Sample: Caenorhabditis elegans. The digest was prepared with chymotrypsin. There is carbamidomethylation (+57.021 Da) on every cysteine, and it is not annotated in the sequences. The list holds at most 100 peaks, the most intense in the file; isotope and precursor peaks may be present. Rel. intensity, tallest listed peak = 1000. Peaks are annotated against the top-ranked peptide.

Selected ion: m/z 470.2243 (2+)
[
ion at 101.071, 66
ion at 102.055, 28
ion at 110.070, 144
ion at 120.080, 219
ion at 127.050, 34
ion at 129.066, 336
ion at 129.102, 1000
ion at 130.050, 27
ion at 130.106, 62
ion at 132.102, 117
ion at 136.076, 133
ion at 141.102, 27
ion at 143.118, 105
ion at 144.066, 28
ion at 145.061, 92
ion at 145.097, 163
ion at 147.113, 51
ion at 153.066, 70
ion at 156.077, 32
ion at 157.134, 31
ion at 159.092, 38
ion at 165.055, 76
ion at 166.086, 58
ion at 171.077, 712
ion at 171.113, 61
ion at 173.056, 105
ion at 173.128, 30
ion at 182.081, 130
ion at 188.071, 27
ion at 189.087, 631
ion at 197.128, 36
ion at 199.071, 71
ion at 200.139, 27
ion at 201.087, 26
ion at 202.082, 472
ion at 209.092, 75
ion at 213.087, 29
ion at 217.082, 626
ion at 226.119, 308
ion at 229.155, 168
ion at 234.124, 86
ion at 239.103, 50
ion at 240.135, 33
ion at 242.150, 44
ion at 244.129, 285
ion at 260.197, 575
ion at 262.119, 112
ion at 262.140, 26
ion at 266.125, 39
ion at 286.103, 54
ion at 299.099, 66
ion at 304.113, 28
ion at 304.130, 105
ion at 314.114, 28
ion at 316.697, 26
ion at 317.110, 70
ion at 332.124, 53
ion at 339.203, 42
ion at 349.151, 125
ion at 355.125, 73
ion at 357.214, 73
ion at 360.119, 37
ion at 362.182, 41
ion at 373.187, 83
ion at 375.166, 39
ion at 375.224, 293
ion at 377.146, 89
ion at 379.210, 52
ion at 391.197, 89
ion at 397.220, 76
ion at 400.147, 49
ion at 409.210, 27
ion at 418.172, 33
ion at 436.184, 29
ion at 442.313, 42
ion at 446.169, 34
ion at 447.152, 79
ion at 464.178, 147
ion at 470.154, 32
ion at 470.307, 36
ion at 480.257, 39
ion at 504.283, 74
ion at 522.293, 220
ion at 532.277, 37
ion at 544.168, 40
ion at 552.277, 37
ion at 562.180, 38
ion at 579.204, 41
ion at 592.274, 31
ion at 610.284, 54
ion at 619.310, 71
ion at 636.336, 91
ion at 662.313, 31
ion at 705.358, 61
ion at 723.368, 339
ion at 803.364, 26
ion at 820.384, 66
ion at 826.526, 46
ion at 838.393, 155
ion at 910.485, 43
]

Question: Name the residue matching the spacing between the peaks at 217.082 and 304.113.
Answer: They sit 87.031 apart, and that matches serine (S) (residue mass 87.032).

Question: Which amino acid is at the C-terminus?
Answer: The residue is leucine or isoleucine (L/I).

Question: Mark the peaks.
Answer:
132.102	y1
260.197	y2
375.224	y3
522.293	y4
636.336	y5
723.368	y6
838.393	y7
217.082	b2
304.113	b3
357.214	y3-H2O
504.283	y4-H2O
619.310	y5-NH3
705.358	y6-H2O
820.384	y7-H2O
199.071	b2-H2O
286.103	b3-H2O
400.147	b4-H2O
189.087	a2
299.099	internal DSN-H2O
317.110	internal DSN
349.151	internal SNF
377.146	internal NFD
391.197	internal FDK
464.178	internal DSNF
120.080	imm(F)

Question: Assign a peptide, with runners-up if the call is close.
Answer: TDSNFDKL
How sure: 0.99
Competing matches: none found

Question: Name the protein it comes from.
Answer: protein disulfide-isomerase (CELE_Y49E10.4, Q9XTU8), residues 160 to 167.

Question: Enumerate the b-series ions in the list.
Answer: b2 and b3.

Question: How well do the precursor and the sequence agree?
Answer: The calculated m/z comes out at 470.2245, for an error of -0.5 ppm.